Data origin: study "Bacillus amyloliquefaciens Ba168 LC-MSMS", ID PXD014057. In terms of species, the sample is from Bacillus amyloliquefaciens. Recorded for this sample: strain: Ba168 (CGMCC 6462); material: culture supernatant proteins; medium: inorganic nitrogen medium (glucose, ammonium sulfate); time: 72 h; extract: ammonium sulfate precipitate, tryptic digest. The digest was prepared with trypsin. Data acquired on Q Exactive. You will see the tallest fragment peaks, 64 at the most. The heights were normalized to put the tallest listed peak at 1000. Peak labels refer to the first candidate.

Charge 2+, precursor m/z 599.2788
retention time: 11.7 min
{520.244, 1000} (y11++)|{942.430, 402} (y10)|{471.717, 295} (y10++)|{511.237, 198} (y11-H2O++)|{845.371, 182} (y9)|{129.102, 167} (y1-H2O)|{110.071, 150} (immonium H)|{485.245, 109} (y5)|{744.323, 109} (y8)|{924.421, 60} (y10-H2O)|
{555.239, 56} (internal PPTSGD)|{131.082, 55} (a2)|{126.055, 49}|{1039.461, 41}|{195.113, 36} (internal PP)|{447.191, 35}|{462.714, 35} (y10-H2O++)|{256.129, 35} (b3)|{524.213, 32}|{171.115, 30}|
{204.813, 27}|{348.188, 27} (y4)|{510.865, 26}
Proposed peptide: SAPPTSGDHGSGK (0.99)
Mods: none
Elemental formula: C48H76N16O20
Calculated monoisotopic mass: 1196.5422 Da
Precursor error: +0.7 ppm
Matched intensity: 92%
Backbone bonds with an ion: 6 of 12
Organism: Bacillus amyloliquefaciens
Observed mass: 1196.543 Da